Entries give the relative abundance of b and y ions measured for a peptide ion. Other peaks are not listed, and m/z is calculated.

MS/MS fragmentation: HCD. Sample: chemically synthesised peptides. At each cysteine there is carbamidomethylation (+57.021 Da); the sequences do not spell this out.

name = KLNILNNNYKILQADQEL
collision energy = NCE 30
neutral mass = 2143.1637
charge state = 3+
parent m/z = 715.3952
132.102: I = 100 y(1)
242.186: I = 18 b(2)
261.145: I = 16 y(2)
356.229: I = 11 b(3)
389.203: I = 5 y(3)
405.745: I = 5 b(7)++
462.767: I = 10 b(8)++
469.313: I = 40 b(4)
544.298: I = 5 b(9)++
582.397: I = 34 b(5)
608.346: I = 8 b(10)++
664.888: I = 51 b(11)++
696.440: I = 14 b(6)
703.326: I = 7 y(6)
721.430: I = 44 b(12)++
785.459: I = 31 b(13)++
810.483: I = 16 b(7)
820.978: I = 19 b(14)++
878.491: I = 82 b(15)++
924.526: I = 19 b(8)
942.521: I = 30 b(16)++
1007.042: I = 19 b(17)++
1087.589: I = 36 b(9)
1215.684: I = 10 b(10)
1328.769: I = 8 b(11)

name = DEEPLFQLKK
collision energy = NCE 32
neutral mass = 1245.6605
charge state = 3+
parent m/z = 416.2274
147.113: I = 54 y(1)
245.077: I = 99 b(2)
258.679: I = 1 y(4)++
275.208: I = 46 y(2)
332.213: I = 16 y(5)++
374.119: I = 9 b(3)
388.292: I = 40 y(3)
388.755: I = 16 y(6)++
437.281: I = 86 y(7)++
471.172: I = 7 b(4)
516.350: I = 34 y(4)
584.256: I = 2 b(5)
663.419: I = 100 y(5)
776.503: I = 47 y(6)
873.556: I = 7 y(7)

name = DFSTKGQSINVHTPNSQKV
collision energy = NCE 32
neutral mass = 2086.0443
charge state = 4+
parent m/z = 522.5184
118.086: I = 17 y(1)
246.181: I = 35 y(2)
263.103: I = 39 b(2)
336.687: I = 9 y(6)++
455.741: I = 17 y(8)++
461.272: I = 4 y(4)
505.275: I = 9 y(9)++
562.296: I = 22 y(10)++
579.980: I = 17 y(16)+++
589.296: I = 9 b(11)++
608.990: I = 100 y(17)+++
618.838: I = 4 y(11)++
662.354: I = 13 y(12)++
672.367: I = 35 y(6)
726.384: I = 9 y(13)++
754.894: I = 26 y(14)++
773.415: I = 17 y(7)
818.942: I = 9 y(15)++
910.474: I = 9 y(8)

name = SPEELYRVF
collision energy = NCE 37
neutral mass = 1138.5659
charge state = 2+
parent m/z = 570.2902
166.086: I = 12 y(1)
185.092: I = 38 b(2)
265.155: I = 3 y(2)
314.135: I = 15 b(3)
421.256: I = 14 y(3)
438.217: I = 4 b(7)++
443.177: I = 11 b(4)
526.774: I = 12 y(8)++
556.261: I = 1 b(5)
584.319: I = 49 y(4)
697.403: I = 57 y(5)
826.446: I = 88 y(6)
875.426: I = 4 b(7)
955.488: I = 100 y(7)
1052.541: I = 7 y(8)

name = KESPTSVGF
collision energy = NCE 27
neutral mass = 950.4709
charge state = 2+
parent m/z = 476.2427
166.086: I = 74 y(1)
223.108: I = 100 y(2)
258.145: I = 3 b(2)
322.176: I = 6 y(3)
345.177: I = 12 b(3)
365.193: I = 2 b(7)++
393.703: I = 3 b(8)++
409.208: I = 2 y(4)
442.230: I = 2 b(4)
543.277: I = 9 b(5)
607.309: I = 8 y(6)
630.309: I = 39 b(6)
694.341: I = 5 y(7)
729.378: I = 78 b(7)
786.399: I = 42 b(8)

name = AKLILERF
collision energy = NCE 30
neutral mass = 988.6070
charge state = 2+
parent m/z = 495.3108
166.086: I = 4 y(1)
200.139: I = 39 b(2)
313.223: I = 18 b(3)
322.187: I = 5 y(2)
412.771: I = 2 b(7)++
426.307: I = 5 b(4)
451.230: I = 8 y(3)
459.792: I = 16 y(7)++
564.314: I = 37 y(4)
677.398: I = 61 y(5)
790.482: I = 100 y(6)

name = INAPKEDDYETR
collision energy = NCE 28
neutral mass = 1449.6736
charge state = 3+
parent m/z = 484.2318
175.119: I = 2 y(1)
228.134: I = 23 b(2)
276.167: I = 20 y(2)
284.640: I = 3 y(4)++
299.171: I = 5 b(3)
405.209: I = 17 y(3)
528.236: I = 16 y(8)++
568.273: I = 19 y(4)
576.762: I = 100 y(9)++
612.281: I = 80 y(10)++
669.302: I = 98 y(11)++
683.299: I = 7 y(5)
798.326: I = 8 y(6)
883.416: I = 3 b(8)
927.369: I = 16 y(7)
1055.464: I = 7 y(8)
1152.517: I = 7 y(9)

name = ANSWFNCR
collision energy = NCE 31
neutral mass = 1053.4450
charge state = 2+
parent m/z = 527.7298
175.119: I = 13 y(1)
186.087: I = 28 b(2)
273.119: I = 12 b(3)
335.150: I = 7 y(2)
391.674: I = 2 y(5)++
435.190: I = 2 y(6)++
449.193: I = 32 y(3)
596.261: I = 100 y(4)
782.340: I = 39 y(5)
869.372: I = 50 y(6)
983.415: I = 1 y(7)

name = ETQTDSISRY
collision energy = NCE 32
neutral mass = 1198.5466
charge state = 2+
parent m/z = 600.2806
182.081: I = 3 y(1)
231.098: I = 5 b(2)
338.182: I = 11 y(2)
359.156: I = 2 b(3)
425.214: I = 59 y(3)
460.204: I = 2 b(4)
538.298: I = 27 y(4)
625.330: I = 88 y(5)
740.357: I = 75 y(6)
841.405: I = 100 y(7)
969.464: I = 30 y(8)
1070.511: I = 2 y(9)

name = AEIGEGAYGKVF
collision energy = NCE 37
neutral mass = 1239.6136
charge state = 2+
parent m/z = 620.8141
166.086: I = 20 y(1)
201.087: I = 100 b(2)
265.155: I = 11 y(2)
314.171: I = 4 b(3)
371.193: I = 5 b(4)
393.250: I = 14 y(3)
450.271: I = 22 y(4)
557.257: I = 2 b(6)
613.334: I = 12 y(5)
628.294: I = 3 b(7)
684.372: I = 2 y(6)
741.393: I = 12 y(7)
870.436: I = 4 y(8)
927.457: I = 23 y(9)
1040.541: I = 5 y(10)
1075.542: I = 2 b(11)

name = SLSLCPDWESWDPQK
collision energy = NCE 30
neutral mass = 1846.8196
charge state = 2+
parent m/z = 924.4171
147.113: I = 4 y(1)
201.123: I = 23 b(2)
288.155: I = 25 b(3)
372.224: I = 36 y(3)
401.239: I = 7 b(4)
487.251: I = 13 y(4)
561.270: I = 4 b(5)
644.286: I = 10 y(10)++
673.330: I = 5 y(5)
724.301: I = 17 y(11)++
760.362: I = 14 y(6)
889.405: I = 10 y(7)
1075.484: I = 12 y(8)
1190.511: I = 6 y(9)
1287.564: I = 100 y(10)
1447.595: I = 22 y(11)
1560.679: I = 3 y(12)
1647.711: I = 3 y(13)

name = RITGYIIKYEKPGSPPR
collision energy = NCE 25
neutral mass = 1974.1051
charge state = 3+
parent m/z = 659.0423
175.119: I = 2 y(1)
272.172: I = 3 y(2)
305.669: I = 4 y(6)++
369.224: I = 5 y(3)
369.716: I = 8 y(7)++
434.238: I = 2 y(8)++
456.257: I = 1 y(4)
513.278: I = 4 y(5)
515.769: I = 13 y(9)++
554.829: I = 15 b(9)++
579.817: I = 8 y(10)++
591.325: I = 5 b(5)
610.331: I = 100 y(6)
619.351: I = 24 b(10)++
636.359: I = 3 y(11)++
683.398: I = 87 b(11)++
704.409: I = 18 b(6)
731.924: I = 4 b(12)++
738.426: I = 13 y(7)
803.951: I = 6 b(14)++
817.493: I = 26 b(7)
867.468: I = 11 y(8)
901.004: I = 1 b(16)++
910.009: I = 3 y(16)++
945.588: I = 14 b(8)
1030.532: I = 16 y(9)
1108.651: I = 4 b(9)
1158.627: I = 3 y(10)
1237.694: I = 4 b(10)
1365.789: I = 1 b(11)

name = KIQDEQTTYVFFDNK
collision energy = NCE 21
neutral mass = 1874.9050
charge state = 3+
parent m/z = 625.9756
147.113: I = 2 y(1)
261.156: I = 10 y(2)
335.663: I = 10 y(5)++
370.245: I = 6 b(3)
371.690: I = 4 b(6)++
376.183: I = 9 y(3)
385.198: I = 13 y(6)++
422.214: I = 10 b(7)++
466.729: I = 14 y(7)++
472.738: I = 6 b(8)++
485.272: I = 2 b(4)
517.253: I = 7 y(8)++
523.251: I = 35 y(4)
554.269: I = 14 b(9)++
567.777: I = 2 y(9)++
603.804: I = 18 b(10)++
614.314: I = 62 b(5)
670.320: I = 100 y(5)
677.338: I = 3 b(11)++
742.373: I = 15 b(6)
769.388: I = 66 y(6)
843.421: I = 14 b(7)
932.451: I = 53 y(7)
944.468: I = 29 b(8)
1033.499: I = 13 y(8)
1107.532: I = 25 b(9)
1134.547: I = 5 y(9)
1206.600: I = 8 b(10)